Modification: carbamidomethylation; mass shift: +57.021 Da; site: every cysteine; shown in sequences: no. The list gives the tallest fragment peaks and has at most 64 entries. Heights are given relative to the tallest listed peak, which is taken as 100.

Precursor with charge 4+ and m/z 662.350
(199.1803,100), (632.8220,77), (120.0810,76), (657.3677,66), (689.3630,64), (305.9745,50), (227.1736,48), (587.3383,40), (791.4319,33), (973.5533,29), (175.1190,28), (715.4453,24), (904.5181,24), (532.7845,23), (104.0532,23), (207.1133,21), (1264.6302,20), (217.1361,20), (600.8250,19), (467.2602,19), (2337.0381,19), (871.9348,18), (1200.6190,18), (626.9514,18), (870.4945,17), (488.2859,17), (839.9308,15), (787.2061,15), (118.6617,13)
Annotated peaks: y1 +R 175.1190 | y4 +ELA 488.2859 | y6 +KV 715.4453 | y8++ +AM[Oxidation] 467.2602 | y9++ +M 532.7845 | y11 +AE 1264.6302 | y11++ 632.8220 | y12++ +L 689.3630 | y15++ +SFM 871.9348 | b2 +LL 227.1736 | b7 791.4319 | b8 +I 904.5181 | y11-CH4SO++ 600.8250 | y12-CH4SO++ 657.3677 | y15-CH4SO++ 839.9308 | b9-H2O 973.5533 | a2 199.1803 | imm M 104.0532 | imm F 120.0810
Sequence: LLVEHQAISFMLAEMAM[Oxidation]KVELAR
How sure: 80%
Next best: LLVEHQAISFMLAEM[Oxidation]AMKVELAR (confidence 10%)
Localization is not certain.
Protein match: Medium-chain specific acyl-CoA dehydrogenase, mitochondrial (ACADM, P11310) | Residues: 312-334 | Species: Homo sapiens

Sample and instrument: Organism(s): Homo sapiens. Experimental condition: run type: fraction series; material: kidney cortex biopsy, pooled; fraction: gel slice 15. Proteins were subjected to digestion with trypsin. Analysis was carried out on Q Exactive HF.